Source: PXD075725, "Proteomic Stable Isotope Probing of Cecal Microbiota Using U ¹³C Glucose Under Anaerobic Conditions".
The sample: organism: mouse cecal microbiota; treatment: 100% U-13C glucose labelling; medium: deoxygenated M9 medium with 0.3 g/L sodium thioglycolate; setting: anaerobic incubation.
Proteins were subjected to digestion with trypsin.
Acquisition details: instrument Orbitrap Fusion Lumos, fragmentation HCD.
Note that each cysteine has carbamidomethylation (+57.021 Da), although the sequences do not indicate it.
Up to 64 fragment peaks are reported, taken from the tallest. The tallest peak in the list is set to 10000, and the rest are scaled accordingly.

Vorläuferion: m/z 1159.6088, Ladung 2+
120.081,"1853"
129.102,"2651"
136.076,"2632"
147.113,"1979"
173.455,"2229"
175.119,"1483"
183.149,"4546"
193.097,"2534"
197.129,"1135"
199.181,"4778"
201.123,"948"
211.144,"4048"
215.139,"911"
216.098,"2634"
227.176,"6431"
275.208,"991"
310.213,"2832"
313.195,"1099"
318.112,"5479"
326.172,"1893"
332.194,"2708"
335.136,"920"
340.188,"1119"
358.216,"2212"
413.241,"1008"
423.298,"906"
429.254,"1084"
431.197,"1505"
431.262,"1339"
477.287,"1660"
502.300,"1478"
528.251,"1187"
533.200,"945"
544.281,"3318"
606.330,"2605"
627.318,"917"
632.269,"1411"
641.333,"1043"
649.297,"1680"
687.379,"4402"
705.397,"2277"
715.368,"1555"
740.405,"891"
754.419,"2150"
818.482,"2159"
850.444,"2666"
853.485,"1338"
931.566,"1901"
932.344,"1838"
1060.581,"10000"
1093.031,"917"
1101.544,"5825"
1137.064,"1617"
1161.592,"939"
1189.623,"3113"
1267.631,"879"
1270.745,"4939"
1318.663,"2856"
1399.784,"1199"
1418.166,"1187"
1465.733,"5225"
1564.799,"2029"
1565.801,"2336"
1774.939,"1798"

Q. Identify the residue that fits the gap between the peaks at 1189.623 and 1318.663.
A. Spacing 129.040 -> glutamate (E), residue mass 129.043.

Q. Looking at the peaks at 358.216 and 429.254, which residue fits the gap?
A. The peaks are 71.038 apart, matching alanine (A) with residue mass 71.037.

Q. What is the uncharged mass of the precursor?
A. 2317.203 Da. Working: subtract the proton mass 1.00728 from the m/z, then multiply by 2.

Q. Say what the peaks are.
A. 147.113 is y1, 332.194 is y3, 431.262 is y4, 502.300 is y5, 687.379 is y7, 850.444 is y8, 1060.581 is y10, 1189.623 is y11, 1318.663 is y12, 1465.733 is y13, 1564.799 is y14, 1774.939 is y16, 227.176 is b2, 358.216 is b3, 429.254 is b4, 544.281 is b5, 641.333 is b6, 754.419 is b7, 853.485 is b8, 129.102 is y1-H2O, 201.123 is y2-NH3, 199.181 is a2, 183.149 is int PI-CO, 211.144 is int PI, 310.213 is int PIV, 318.112 is int MAD, 326.172 is int DPI, 340.188 is int EPL, 431.197 is int LMAD, 715.368 is int PIVFEE, 120.081 is imm. F, 136.076 is imm. Y, 1565.801 is y14 iso1

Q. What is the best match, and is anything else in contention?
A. LLMADPIVFEEPLYGQAVNAK
Confidence: high, 99%

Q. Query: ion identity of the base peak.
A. Ion: y10. m/z: 1060.581. Corresponds to the last 10 residues (PLYGQAVNAK), charge 1+.